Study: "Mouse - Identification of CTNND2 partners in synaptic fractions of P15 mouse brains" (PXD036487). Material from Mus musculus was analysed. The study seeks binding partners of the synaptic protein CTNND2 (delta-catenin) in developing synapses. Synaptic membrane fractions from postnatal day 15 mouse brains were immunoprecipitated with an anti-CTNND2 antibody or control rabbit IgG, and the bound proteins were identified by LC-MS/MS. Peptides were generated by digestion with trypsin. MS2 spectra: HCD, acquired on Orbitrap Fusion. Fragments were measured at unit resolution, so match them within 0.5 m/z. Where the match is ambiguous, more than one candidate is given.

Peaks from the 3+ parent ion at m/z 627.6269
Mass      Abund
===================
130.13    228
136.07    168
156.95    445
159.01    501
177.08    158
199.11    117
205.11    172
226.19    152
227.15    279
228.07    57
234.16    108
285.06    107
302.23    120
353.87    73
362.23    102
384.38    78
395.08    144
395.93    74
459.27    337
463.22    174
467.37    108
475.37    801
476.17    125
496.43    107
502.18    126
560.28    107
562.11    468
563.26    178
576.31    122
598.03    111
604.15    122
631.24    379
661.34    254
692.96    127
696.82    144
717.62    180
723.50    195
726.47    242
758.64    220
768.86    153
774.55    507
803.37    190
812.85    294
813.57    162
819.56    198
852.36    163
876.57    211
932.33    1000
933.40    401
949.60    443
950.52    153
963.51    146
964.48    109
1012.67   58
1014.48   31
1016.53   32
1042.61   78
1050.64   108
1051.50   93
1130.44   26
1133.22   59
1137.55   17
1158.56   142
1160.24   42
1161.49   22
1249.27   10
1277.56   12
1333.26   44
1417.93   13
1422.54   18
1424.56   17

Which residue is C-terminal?
Residue: lysine (K).

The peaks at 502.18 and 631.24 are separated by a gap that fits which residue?
Gap 129.06: glutamate (E), residue mass 129.04.

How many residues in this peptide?
15 residues long.

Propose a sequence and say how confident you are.
#1 SREEEWDPEYTPKSK, almost certain

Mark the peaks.
| m/z | ion |
|---|---|
| 234.16 | y2 +SK |
| 362.23 | y3 +K |
| 459.27 | y4 +P |
| 560.28 | y5 +T |
| 723.50 | y6 +Y |
| 852.36 | y7 +E |
| 285.06 | y7(3+) |
| 949.60 | y8 +P |
| 475.37 | y8(2+) |
| 819.56 | y13(2+) |
| 502.18 | b4 |
| 631.24 | b5 +E |
| 932.33 | b7 +WD |
| 1158.56 | b9 +PE |
| 661.34 | b10(2+) +Y |
| 1422.54 | b11 +T |
| 130.13 | y1-17 |
| 226.19 | b2-18 |
| 227.15 | b2-17 |
| 1130.44 | a9 |
| 136.07 | Y immonium |
| 159.01 | W immonium |
| 933.40 | b7+i |
| 950.52 | y8+i |

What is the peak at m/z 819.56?
At m/z 819.56: y13(2+), corresponding to the last 13 residues (EEEWDPEYTPKSK), charge 2+.

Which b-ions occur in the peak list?
b4, b5, b7, b9, b10 and b11.